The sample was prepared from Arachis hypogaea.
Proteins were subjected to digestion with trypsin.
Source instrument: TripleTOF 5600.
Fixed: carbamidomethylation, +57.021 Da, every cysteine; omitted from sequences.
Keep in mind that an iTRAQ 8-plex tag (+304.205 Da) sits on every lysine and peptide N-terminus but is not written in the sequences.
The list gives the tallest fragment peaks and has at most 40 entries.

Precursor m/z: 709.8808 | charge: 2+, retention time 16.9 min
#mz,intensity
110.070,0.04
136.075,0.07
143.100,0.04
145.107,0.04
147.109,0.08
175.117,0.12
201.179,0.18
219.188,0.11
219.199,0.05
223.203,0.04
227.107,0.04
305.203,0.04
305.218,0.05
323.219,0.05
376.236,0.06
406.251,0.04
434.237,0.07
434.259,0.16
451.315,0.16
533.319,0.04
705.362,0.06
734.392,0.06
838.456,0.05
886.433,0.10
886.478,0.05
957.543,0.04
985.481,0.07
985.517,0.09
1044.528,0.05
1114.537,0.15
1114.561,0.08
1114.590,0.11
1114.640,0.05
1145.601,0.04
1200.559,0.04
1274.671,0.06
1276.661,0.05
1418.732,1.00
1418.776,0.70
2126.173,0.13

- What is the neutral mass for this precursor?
  1417.747 Da, i.e. (m/z − 1.00728) × 2.

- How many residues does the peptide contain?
  It contains 10 residues.

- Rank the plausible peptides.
  EVGGSFYTVR
Assignment confidence: confident, 99%

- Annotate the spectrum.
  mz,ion
175.117,y1
886.433,y8
533.319,b2
734.392,b5
1044.528,b7
136.075,imm(Y)